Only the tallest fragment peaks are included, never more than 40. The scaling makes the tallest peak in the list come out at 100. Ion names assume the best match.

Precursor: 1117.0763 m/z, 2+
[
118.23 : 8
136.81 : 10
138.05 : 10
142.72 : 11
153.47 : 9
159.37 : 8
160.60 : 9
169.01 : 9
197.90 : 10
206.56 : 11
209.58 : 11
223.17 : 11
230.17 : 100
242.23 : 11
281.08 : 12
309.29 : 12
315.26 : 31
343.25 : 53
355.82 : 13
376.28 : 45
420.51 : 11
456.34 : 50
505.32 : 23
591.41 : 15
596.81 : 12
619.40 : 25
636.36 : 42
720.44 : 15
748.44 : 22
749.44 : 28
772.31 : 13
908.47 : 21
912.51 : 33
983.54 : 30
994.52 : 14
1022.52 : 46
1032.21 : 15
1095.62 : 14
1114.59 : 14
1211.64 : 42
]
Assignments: [(376.28, "y1"), (505.32, "y2"), (636.36, "y3"), (749.44, "y4"), (912.51, "y5"), (983.54, "y6"), (1114.59, "y7"), (1211.64, "y8"), (343.25, "b1"), (456.34, "b2"), (619.40, "b3"), (748.44, "b4"), (908.47, "b5"), (1022.52, "b6"), (315.26, "a1"), (591.41, "a3"), (994.52, "a6"), (230.17, "intact tag")]
Ranked matches:
  [+229.1629]-LLYEC[+57.0215]NPMAYIMEK[+229.1629]: very high
Elemental formula: C95[13C]8H163N19[15N]2O27S3
Theoretical neutral mass: 2232.1399 Da
Mass error: -0.8 ppm
Matched intensity: 72%
Bonds covered: 13 of 13
From protein: Fructose-1,6-bisphosphatase 1 (FBP1, A0ABI7WF20)
Species: Felis catus
Residues the ladder does not order: none

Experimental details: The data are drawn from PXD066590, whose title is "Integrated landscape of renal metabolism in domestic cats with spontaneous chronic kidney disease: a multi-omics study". Derived from Felis catus. The proteins were cleaved with trypsin. Data were collected on Orbitrap Fusion Lumos.